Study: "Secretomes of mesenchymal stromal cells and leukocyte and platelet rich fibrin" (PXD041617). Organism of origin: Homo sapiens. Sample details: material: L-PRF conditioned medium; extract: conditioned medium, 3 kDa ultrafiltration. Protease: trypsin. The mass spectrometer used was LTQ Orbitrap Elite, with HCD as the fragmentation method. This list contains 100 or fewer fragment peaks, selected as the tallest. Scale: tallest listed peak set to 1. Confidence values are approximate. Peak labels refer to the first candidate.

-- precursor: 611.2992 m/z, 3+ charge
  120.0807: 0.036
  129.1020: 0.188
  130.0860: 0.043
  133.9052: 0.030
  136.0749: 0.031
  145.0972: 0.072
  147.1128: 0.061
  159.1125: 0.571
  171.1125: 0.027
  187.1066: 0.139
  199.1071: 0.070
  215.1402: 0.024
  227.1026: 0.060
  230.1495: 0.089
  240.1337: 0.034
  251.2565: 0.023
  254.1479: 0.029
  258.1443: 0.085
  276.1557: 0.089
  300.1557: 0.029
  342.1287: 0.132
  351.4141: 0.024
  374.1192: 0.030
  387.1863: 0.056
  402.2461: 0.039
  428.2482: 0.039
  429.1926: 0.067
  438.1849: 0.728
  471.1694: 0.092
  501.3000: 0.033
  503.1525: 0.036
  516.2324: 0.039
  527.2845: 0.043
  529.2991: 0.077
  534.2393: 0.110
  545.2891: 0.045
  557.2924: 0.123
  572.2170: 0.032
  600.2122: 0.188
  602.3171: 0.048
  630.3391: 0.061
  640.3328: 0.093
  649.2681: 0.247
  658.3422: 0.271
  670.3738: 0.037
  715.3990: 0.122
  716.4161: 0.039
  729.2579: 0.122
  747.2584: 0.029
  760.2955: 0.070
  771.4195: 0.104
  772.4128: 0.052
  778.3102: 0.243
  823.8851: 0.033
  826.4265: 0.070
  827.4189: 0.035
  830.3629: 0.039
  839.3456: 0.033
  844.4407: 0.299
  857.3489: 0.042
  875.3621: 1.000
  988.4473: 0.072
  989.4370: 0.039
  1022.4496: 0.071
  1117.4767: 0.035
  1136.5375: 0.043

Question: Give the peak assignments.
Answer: y1 (147.1128), y2 (276.1557), y4 (534.2393), y5 (649.2681), y6 (778.3102), y7 (875.3621), y7^2 (438.1849), y8 (988.4473), b2 (187.1066), b5 (545.2891), b6 (602.3171), b7 (715.3990), b8 (844.4407), y1-H2O (129.1020), y1-NH3 (130.0860), y2-H2O (258.1443), y3-H2O (387.1863), y4-H2O (516.2324), y6-H2O (760.2955), y7-H2O (857.3489), b5-H2O (527.2845), b8-H2O (826.4265), b8-NH3 (827.4189), a2 (159.1125), int(GL) (171.1125), int(PE-CO) (199.1071), int(PE) (227.1026), int(TK) (230.1495), int(EGL) (300.1557), int(PED) (342.1287), int(EDE) (374.1192), int(KEGL) (428.2482), int(PEDE) (471.1694), int(PEDEE) (600.2122), int(PEDEEE) (729.2579)

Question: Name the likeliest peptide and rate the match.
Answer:
1. SVTKEGLELPEDEEEK - 99%

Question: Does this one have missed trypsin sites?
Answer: It contains 1, located after K4.

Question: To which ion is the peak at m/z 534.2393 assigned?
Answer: The signal at m/z 534.2393 corresponds to y4, namely the last 4 residues (EEEK), charge 1+.

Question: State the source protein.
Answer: Heat shock protein HSP 90-alpha (HSP90AA1, P07900), residues 543 to 558 (other genes whose proteins hold it: 3).

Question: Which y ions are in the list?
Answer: y1, y2, y4, y5, y6, y7 and y8.